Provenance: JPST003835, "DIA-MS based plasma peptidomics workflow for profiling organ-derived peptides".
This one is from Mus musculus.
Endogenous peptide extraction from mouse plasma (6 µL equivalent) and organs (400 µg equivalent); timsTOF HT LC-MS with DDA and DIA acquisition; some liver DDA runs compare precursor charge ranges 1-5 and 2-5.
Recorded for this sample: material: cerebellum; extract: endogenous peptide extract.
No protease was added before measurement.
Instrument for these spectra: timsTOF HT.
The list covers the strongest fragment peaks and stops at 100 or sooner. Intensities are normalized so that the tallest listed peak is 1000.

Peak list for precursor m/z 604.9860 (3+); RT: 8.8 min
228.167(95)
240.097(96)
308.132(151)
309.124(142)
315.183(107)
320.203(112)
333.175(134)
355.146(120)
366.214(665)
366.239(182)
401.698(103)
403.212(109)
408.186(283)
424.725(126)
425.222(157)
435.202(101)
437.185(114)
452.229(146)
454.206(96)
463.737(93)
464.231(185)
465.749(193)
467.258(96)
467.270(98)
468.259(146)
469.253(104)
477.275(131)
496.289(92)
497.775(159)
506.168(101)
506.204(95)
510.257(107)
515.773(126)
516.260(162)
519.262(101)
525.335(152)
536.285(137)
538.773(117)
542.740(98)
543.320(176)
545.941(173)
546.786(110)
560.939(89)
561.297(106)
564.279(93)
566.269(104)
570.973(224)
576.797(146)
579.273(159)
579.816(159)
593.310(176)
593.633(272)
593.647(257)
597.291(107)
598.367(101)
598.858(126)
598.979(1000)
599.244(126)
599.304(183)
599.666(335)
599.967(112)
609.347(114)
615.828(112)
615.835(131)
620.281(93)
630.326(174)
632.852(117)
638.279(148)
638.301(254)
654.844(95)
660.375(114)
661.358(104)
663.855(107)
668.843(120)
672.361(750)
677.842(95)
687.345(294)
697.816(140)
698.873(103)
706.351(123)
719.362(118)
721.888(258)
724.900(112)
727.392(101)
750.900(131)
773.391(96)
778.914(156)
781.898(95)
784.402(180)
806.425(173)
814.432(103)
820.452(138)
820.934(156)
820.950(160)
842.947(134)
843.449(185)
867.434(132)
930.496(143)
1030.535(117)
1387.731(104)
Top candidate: QGANVNAKTKNGYTPLH
Estimated probability: 0.99
Elemental formula: C78H125N25O25
Theoretical neutral mass: 1811.9278 Da
Precursor error: +4.6 ppm
Bond coverage: 11 of 16
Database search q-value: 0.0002
From protein: Ankyrin-2 (Ank2, Q8C8R3)
Protein positions: 750-766
Measured neutral mass: 1811.936 Da
Order not fixed by the main ion series: N6-A7, T9-N11, P15-H17
Assigned peaks: [(366.214, "y3 +PLH"), (467.258, "y4 +T"), (630.326, "y5 +Y"), (687.345, "y6 +G"), (1030.535, "y9 +TKN"), (515.773, "y9^2"), (579.816, "y10^2 +K"), (672.361, "y12^2 +NA"), (721.888, "y13^2 +V"), (778.914, "y14^2 +N"), (814.432, "y15^2 +A"), (842.947, "y16^2 +G"), (663.855, "y12-17^2"), (240.097, "b3-17"), (452.229, "b5-18"), (566.269, "b6-18"), (638.279, "b7-17"), (867.434, "b9-17"), (497.775, "b10-18^2"), (820.934, "b16-17^2"), (598.979, "p-18^3"), (599.304, "p-17^3"), (843.449, "y16^2 isotope")]